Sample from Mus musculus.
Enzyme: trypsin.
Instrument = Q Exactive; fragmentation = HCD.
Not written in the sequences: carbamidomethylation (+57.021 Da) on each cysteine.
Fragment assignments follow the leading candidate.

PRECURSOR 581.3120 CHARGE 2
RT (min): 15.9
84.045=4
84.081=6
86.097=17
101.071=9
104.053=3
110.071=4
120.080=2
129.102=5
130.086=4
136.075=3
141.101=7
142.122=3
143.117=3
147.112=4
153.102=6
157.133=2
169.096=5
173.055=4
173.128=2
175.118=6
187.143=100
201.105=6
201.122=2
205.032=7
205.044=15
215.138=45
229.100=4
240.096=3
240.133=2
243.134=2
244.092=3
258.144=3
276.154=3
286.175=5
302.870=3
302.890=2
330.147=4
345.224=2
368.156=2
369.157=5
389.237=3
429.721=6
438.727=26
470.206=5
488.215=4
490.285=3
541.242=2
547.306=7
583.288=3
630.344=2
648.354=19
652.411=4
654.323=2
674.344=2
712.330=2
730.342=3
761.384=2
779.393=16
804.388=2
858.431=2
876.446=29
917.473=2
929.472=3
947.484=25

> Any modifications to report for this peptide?
No.

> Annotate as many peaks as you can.
147.112 y1; 276.154 y2; 389.237 y3; 490.285 y4; 547.306 y5; 648.354 y6; 779.393 y7; 876.446 y8; 438.727 y8^2; 947.484 y9; 215.138 b2; 286.175 b3; 129.102 y1-18; 130.086 y1-17; 258.144 y2-18; 630.344 y6-18; 761.384 y7-18; 858.431 y8-18; 429.721 y8-18^2; 929.472 y9-18; 654.323 b7-18; 187.143 a2; 141.101 internal AP-28; 169.096 internal AP; 201.105 internal PM-28; 229.100 internal PM; 243.134 internal IE; 330.147 internal PMT; 488.215 internal PMTGT; 84.045 immonium E-18; 84.081 immonium K-17; 86.097 immonium L/I; 104.053 immonium M

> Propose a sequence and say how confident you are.
#1 TIAPMTGTIEK: very strong